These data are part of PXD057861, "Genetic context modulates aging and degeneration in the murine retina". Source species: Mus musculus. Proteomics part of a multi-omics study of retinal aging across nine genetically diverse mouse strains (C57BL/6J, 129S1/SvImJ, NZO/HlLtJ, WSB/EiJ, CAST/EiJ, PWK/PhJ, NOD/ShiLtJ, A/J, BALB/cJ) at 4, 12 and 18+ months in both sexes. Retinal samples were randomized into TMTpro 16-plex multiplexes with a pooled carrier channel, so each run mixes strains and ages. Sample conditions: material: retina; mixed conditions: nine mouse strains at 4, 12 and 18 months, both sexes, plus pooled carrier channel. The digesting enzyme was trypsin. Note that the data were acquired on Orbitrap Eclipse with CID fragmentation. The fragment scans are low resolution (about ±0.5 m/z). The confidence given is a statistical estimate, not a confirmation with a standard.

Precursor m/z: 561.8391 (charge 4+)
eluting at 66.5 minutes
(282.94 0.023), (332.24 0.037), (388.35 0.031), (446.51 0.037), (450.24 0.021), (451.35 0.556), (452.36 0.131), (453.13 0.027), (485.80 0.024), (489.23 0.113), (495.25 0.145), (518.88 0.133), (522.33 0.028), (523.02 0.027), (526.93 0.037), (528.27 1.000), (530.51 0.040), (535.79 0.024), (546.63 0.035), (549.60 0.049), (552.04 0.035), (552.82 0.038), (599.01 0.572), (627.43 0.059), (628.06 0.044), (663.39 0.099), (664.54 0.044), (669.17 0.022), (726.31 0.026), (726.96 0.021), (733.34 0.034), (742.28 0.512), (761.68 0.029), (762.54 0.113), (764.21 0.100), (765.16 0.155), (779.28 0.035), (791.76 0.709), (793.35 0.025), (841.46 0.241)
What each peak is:
| m/z | ion |
|---|---|
| 451.35 | y1 +K[TMTpro] |
| 663.39 | y3 +VL |
| 332.24 | y3^2+ |
| 762.54 | y4 +V |
| 489.23 | b2 +[TMTpro]-IA |
| 841.46 | b6 |
| 627.43 | b10^2+ |
| 742.28 | b12^2+ +TQ |
| 791.76 | b13^2+ +V |
| 452.36 | y1 iso1 |
| 664.54 | y3 iso1 |
Best match: [TMTpro]-IATGHGQQGVTQVVLK[TMTpro]
Estimated confidence: almost certain, 99%
PTMs: a TMTpro tag on the N-terminus and a TMTpro tag on K16; Calculated monoisotopic mass: 2243.3247 Da; Error: +1.2 ppm; Explained intensity: 48%; Bonds covered: 6 of 15; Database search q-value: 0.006; Organism: Mus musculus; Neutral mass: 2243.327 Da